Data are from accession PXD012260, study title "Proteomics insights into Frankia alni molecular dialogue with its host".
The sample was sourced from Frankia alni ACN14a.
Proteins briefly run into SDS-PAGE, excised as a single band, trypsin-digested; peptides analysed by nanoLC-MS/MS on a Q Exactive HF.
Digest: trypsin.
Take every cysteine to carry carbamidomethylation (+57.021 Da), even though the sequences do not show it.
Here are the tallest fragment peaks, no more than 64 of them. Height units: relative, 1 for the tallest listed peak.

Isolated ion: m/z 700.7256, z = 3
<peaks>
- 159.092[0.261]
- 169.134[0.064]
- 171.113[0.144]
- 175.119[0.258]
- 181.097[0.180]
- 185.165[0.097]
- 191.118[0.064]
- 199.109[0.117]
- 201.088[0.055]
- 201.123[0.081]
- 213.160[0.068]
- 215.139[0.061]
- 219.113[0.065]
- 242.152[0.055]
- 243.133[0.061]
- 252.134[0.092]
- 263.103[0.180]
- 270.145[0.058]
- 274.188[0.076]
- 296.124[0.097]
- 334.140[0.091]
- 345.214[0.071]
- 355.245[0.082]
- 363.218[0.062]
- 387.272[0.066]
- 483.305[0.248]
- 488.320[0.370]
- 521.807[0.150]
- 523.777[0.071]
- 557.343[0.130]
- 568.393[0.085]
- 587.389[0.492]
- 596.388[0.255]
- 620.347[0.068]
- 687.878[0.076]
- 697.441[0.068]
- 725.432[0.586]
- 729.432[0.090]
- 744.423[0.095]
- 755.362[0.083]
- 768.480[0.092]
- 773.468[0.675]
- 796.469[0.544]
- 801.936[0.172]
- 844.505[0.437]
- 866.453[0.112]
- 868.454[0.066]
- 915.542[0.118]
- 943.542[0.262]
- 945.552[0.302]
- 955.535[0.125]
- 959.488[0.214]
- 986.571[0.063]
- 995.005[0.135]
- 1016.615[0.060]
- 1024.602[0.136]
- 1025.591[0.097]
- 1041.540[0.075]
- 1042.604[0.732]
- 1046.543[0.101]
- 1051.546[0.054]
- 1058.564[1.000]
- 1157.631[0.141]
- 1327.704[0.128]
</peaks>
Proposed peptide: RVVQLEAFDPTAWVTIVR
How sure: confident, 99%
Elemental formula: C97H154N26O26
Mass error: +1.1 ppm
Intensity explained: 81%
Taxon: Frankia alni
Observed mass: 2099.155 Da
Interpreted peaks: 175.119 = y1, 274.188 = y2, 387.272 = y3, 488.320 = y4, 587.389 = y5, 773.468 = y6, 844.505 = y7, 945.552 = y8, 1042.604 = y9, 521.807 = y9^2, 1157.631 = y10, 355.245 = b3, 483.305 = b4, 596.388 = b5, 725.432 = b6, 363.218 = b6^2, 796.469 = b7, 943.542 = b8, 1058.564 = b9, 1327.704 = b12, 1024.602 = y9-H2O, 1041.540 = b9-NH3, 568.393 = a5, 697.441 = a6, 915.542 = a8, 171.113 = PT-CO internal, 181.097 = PT-H2O internal, 185.165 = IV-CO internal, 191.118 = AF-CO internal, 199.109 = PT internal, 201.088 = EA internal, 201.123 = VT internal, 213.160 = IV internal, 215.139 = TI internal, 219.113 = AF internal, 242.152 = QL internal, 243.133 = LE internal, 252.134 = PTA-H2O internal, 263.103 = FD internal, 270.145 = PTA internal, 334.140 = AFD internal, 159.092 = Imm-W